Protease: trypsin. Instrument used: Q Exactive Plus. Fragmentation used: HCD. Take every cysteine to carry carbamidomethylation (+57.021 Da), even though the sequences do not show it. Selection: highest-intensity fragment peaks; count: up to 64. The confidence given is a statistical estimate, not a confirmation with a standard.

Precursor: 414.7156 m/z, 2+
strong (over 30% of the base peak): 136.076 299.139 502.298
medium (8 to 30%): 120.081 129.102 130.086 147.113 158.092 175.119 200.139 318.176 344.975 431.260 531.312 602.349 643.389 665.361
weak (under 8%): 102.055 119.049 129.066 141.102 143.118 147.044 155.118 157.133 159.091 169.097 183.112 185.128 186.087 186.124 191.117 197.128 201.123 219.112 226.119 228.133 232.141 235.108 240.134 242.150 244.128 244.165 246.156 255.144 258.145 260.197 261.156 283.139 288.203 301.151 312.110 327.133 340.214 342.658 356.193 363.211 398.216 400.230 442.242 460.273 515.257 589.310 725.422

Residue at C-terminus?
Lysine, i.e. K.

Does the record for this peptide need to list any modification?
The answer is no.

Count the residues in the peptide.
Peptide length = 7 residues.

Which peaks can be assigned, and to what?
147.11 (y1 +K); 261.16 (y2 +N); 318.18 (y3 +G); 431.26 (y4 +I); 502.30 (y5 +A); 665.36 (y6 +Y); 327.13 (b2 +YY); 129.10 (y1-H2O); 130.09 (y1-NH3); 244.13 (y2-NH3); 301.15 (y3-NH3); 299.14 (a2); 157.13 (int. AI-CO); 185.13 (int. AI); 235.11 (int. YA); 242.15 (int. AIG); 356.19 (int. AIGN); 136.08 (imm Y)

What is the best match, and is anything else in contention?
YYAIGNK, firm

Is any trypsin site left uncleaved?
It has none.

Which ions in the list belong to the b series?
b2.

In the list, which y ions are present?
y1, y2, y3, y4, y5 and y6.

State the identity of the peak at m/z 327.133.
m/z 327.133 is identified as b2, representing the first 2 residues (YY), charge 1+.